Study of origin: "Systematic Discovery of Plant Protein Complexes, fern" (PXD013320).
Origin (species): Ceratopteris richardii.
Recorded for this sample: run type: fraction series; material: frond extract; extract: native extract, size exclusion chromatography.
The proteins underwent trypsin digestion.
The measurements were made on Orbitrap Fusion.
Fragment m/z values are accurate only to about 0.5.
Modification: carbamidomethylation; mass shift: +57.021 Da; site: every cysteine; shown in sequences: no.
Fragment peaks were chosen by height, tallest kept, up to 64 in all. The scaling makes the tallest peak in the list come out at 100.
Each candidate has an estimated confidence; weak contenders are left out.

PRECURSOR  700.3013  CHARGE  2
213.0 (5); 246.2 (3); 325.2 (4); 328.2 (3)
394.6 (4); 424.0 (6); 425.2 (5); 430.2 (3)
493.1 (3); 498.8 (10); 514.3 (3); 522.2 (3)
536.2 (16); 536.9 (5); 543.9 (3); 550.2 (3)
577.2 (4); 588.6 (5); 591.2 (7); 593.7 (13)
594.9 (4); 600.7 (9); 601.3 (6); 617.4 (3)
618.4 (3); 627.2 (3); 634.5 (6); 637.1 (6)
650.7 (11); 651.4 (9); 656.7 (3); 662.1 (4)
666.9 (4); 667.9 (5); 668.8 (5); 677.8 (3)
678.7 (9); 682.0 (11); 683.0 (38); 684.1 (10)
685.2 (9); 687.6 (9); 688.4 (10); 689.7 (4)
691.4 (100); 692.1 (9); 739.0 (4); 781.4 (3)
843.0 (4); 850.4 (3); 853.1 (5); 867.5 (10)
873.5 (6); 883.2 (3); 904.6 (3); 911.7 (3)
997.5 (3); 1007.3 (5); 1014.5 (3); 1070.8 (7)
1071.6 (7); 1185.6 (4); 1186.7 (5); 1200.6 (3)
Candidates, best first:
1. QAWM(+15.99)TDEEFAR: secure
Modifications: oxidation on M4 | Molecular formula: C60H86N16O21S | Monoisotopic mass: 1398.5874 Da | Mass error: +0.5 ppm | Share of listed intensity explained: 32% | Backbone bonds with an ion: 6 of 10 | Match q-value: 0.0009 | Protein's organism: Ceratopteris richardii | Precursor neutral mass: 1398.588 Da | Residues whose order the peaks leave open: Q1-A2, T5-D6, E8-F9, A10-R11
Fragment ions:
691.4 → p-H2O²⁺
498.8 → y_8-H2O²⁺
867.5 → y_7
600.7 → y_9²⁺
651.4 → y_5
1200.6 → y_9
617.4 → b_5-NH3
997.5 → y_8-NH3
246.2 → y_2
1014.5 → y_8
522.2 → y_4